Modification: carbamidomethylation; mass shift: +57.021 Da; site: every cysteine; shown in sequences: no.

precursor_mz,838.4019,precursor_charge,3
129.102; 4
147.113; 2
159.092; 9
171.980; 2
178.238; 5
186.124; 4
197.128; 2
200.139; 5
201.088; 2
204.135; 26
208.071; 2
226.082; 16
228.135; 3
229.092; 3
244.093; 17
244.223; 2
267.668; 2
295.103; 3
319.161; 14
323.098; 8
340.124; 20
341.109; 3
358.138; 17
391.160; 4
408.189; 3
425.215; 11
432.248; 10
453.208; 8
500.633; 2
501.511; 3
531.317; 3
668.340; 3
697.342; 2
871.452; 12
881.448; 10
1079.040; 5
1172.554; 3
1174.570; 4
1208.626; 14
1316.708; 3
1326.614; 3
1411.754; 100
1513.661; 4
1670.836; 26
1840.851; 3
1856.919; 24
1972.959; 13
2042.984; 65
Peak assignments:
- y1 +K, 147.113
- y2 +G, 204.135
- y3 +D, 319.161
- y4 +L, 432.248
- y5 +V, 531.317
- y8 +PQD, 871.452
- y13, 1411.754
- y16 +GSD, 1670.836
- y17 +W, 1856.919
- y19 +AD, 2042.984
- b2 +EN, 244.093
- b3 +N, 358.138
- y1-H2O, 129.102
- y2-H2O, 186.124
- b2-H2O, 226.082
- b3-H2O, 340.124
- b3-NH3, 341.109
- b4-H2O, 453.208
- int. VP, 197.128
- int. NI-CO, 200.139
- int. NI, 228.135
- int. NN, 229.092
- Imm-W, 159.092
Interpretation: ENNIADWGSDPSTRVPQDVLDGK
How sure: secure, 99%
Modified residues: none; Elemental formula: C106H165N31O40; Monoisotopic mass: 2512.1830 Da; Precursor error: +0.3 ppm; Matched intensity: 77%; Bonds covered: 12 of 22; Protein: Poly [ADP-ribose] polymerase (LOC113495048, A0A7E5VMM1); Residues: 475-497; Protein's organism: Trichoplusia ni; Precursor neutral mass: 2512.184 Da; Residues whose order the peaks leave open: E1-N2, A5-D6, G8-D10, P11-V15, P16-D18

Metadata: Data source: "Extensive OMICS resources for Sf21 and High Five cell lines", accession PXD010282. Species listed for the study: Spodoptera frugiperda and Trichoplusia ni. The sample: strain: High Five; material: cells; extract: tryptic peptides, high pH reversed-phase prefractionated; method: MaxQuant Andromeda peak list, HCD FTMS. Digestion was done with trypsin. Charge deconvolution was applied to those fragments whose charge was readable.